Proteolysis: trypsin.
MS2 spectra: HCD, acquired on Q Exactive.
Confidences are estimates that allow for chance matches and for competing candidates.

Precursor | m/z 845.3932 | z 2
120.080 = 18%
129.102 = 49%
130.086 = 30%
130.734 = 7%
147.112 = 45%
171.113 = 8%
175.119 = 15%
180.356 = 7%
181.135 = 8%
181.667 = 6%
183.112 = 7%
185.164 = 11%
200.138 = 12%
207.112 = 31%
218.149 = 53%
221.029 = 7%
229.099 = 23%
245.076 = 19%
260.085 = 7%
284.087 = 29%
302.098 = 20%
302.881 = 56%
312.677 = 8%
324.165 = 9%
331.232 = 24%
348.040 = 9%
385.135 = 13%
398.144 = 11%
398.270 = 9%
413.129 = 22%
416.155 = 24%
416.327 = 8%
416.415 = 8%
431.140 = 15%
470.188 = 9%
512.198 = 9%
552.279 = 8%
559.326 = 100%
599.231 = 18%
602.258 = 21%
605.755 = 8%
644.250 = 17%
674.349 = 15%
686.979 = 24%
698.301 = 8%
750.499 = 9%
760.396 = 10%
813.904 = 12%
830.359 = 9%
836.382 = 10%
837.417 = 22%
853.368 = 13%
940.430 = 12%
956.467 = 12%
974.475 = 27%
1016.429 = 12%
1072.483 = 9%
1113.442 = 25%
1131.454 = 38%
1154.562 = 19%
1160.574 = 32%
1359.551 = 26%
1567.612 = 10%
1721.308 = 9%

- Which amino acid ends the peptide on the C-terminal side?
  Lysine, i.e. K.

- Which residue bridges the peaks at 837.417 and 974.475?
  The residue mass of histidine (H) is 137.059, which matches the gap of 137.058.

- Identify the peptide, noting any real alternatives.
  1. Q[+0.9840]GDEVSVHYDPMIAK, near certain

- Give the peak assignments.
  y1-H2O (129.102), y1-NH3 (130.086), y1 (147.112), y2-H2O (200.138), y2 (218.149), int PM (229.099), int DE (245.076), b3-H2O (284.087), b3 (302.098), int SVH (324.165), y3 (331.232), b4-H2O (413.129), int HYD (416.155), b4 (431.140), b5-H2O (512.198), y5 (559.326), b6-H2O (599.231), b11-H2O++ (605.755), y6 (674.349), b7-H2O (698.301), parent-H2O++ (836.382), y7 (837.417), b8 (853.368), y8-H2O (956.467), y8 (974.475), b9 (1016.429), b10-H2O (1113.442), b10 (1131.454), y10 (1160.574), b12 (1359.551)

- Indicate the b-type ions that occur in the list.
  b3, b4, b8, b9, b10 and b12.

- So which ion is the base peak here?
  For m/z 559.326, the assignment is y5: the last 5 residues (PMIAK), charge 1+.

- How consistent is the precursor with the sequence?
  The m/z should be 845.3931 in theory, so the error is +0.2 ppm.

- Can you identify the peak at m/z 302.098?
  m/z 302.098: b3, the first 3 residues (QGD), charge 1+.